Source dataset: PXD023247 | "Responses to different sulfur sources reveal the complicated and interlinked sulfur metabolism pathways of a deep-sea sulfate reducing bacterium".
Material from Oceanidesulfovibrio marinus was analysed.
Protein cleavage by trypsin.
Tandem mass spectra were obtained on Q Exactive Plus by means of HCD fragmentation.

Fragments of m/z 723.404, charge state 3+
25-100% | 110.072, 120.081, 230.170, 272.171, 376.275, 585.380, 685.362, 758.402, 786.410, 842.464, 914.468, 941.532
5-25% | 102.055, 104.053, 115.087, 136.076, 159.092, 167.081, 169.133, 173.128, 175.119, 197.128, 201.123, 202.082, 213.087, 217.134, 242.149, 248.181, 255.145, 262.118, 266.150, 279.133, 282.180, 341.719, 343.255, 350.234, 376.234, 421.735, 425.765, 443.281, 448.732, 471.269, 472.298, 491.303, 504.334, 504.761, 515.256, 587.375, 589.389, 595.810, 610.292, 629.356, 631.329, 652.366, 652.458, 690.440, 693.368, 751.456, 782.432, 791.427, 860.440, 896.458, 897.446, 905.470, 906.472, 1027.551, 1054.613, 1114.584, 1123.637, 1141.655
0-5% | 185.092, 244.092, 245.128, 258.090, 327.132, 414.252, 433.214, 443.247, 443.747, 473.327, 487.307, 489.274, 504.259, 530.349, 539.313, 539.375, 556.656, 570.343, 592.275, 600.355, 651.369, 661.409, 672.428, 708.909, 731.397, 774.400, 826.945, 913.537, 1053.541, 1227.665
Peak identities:
m/z 102.055: imm(E)
m/z 175.119: y1
m/z 230.170: tag ion
m/z 255.145: y2-NH3
m/z 272.171: y2
m/z 343.255: b1
m/z 448.732: y8-H2O++
m/z 472.298: b2
m/z 515.256: y4
m/z 585.380: b3
m/z 685.362: y6
m/z 786.410: y7
m/z 842.464: b5
m/z 896.458: y8-H2O
m/z 897.446: y8-NH3
m/z 913.537: a6
m/z 914.468: y8
m/z 941.532: b6
m/z 1027.551: y9
m/z 1054.613: b7
m/z 1114.584: y10
m/z 1123.637: b8-H2O
m/z 1141.655: b8
m/z 1227.665: y11
Candidate: [TMT6plex]-IELPC[Carbamidomethyl]VLSIQTGINEPR
ID confidence: 0.99
Modifications: a TMT 6/10/11-plex tag on the N-terminus and carbamidomethylation on C5; Molecular formula: C92[13C]4H163N24[15N]O29S; Monoisotopic mass: 2167.1874 Da; From protein: Electron transfer flavoprotein subunit beta (DQK91_07985, A0A6P1ZKR4); Residues: 171-187; Taxon: Oceanidesulfovibrio marinus; Measured neutral mass: 2167.190 Da